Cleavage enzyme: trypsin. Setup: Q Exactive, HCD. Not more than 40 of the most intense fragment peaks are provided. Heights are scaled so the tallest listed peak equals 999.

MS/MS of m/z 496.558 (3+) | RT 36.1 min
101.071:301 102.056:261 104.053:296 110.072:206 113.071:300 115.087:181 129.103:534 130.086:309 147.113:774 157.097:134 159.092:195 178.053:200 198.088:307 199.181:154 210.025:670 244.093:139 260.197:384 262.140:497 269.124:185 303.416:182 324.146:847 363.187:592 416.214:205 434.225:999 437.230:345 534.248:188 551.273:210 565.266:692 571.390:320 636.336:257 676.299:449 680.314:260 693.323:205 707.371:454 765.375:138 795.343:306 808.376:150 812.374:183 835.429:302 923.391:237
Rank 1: WHLNEDQMATDK
Confidence: 99%
PTMs: none | Elemental formula: C63H94N18O22S | Monoisotopic mass: 1486.6511 Da | Share of listed intensity explained: 65% | Backbone bonds with an ion: 10 of 11 | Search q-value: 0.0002 | Precursor neutral mass: 1486.652 Da | Order not shown by the fragments: W1-H2
Interpreted peaks:
101.071: immonium Q
102.056: immonium E
104.053: immonium M
110.072: immonium H
129.103: y1-18
130.086: y1-17
147.113: y1
159.092: immonium W
244.093: internal NE
262.140: y2
324.146: b2
363.187: y3
416.214: y4-18
434.225: y4
437.230: b3
534.248: b4-17
551.273: b4
565.266: y5
676.299: y6-17
680.314: b5
693.323: y6
795.343: b6